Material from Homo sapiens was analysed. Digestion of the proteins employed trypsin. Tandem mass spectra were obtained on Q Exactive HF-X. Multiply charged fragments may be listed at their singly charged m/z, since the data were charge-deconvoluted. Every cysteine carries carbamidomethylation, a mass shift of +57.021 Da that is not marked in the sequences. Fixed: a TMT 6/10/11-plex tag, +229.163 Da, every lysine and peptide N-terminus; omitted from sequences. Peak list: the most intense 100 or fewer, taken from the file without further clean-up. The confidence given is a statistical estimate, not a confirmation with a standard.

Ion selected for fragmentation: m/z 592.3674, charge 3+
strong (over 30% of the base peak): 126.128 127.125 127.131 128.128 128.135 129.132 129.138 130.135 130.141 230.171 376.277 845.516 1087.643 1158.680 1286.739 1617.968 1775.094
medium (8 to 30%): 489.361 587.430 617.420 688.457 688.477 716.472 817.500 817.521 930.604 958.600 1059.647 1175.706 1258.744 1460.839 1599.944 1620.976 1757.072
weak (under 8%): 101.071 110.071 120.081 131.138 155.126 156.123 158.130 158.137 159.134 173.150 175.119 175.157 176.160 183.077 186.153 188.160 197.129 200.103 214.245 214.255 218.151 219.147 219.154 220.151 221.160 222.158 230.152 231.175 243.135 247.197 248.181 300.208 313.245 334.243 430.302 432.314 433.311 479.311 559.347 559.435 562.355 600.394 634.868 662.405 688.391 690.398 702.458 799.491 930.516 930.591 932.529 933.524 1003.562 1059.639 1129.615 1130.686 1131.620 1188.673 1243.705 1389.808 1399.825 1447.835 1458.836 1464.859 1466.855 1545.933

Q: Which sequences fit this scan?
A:
- KEEIEAQIK - confident

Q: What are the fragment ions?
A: parent = 1775.094 | reporter ion = 129.132 | b3 = 845.516 | reporter ion = 130.141 | reporter ion = 127.131 | reporter ion = 128.128 | reporter ion = 127.125 | reporter ion = 126.128 | reporter ion = 130.135 | b5 = 1087.643 | reporter ion = 129.138 | intact tag = 230.171 | reporter ion = 128.135 | y1 = 376.277 | b7 = 1286.739 | b6 = 1158.680 | a3 = 817.521 | y2 = 489.361 | a5 = 1059.647 | b4 = 958.600 | b2 = 716.472 | a4 = 930.604 | y4 = 688.457 | a7 = 1258.744 | y5 = 817.500 | y3 = 617.420 | a2 = 688.477 | b1 = 587.430 | a6 = 1130.686 | y3-NH3 = 600.394 | a1 = 559.435 | y6 = 930.591 | immonium Q = 101.071 | b8 = 1399.825 | y8 = 1188.673 | internal AQ = 200.103 | reporter ion = 131.138 | intact tag isotope = 231.175 | y5-H2O = 799.491 | internal EI = 243.135 | b7-H2O^2 = 634.868

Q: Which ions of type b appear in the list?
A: b1, b2, b3, b4, b5, b6, b7 and b8.

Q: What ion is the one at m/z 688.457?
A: You are looking at y4 at m/z 688.457, which corresponds to the last 4 residues (AQIK), charge 1+.

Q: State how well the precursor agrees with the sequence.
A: The calculated m/z equals 592.3676; accordingly, the error equals -0.3 ppm.

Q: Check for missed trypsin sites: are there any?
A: Cleavage was missed after K1, for a total of 1.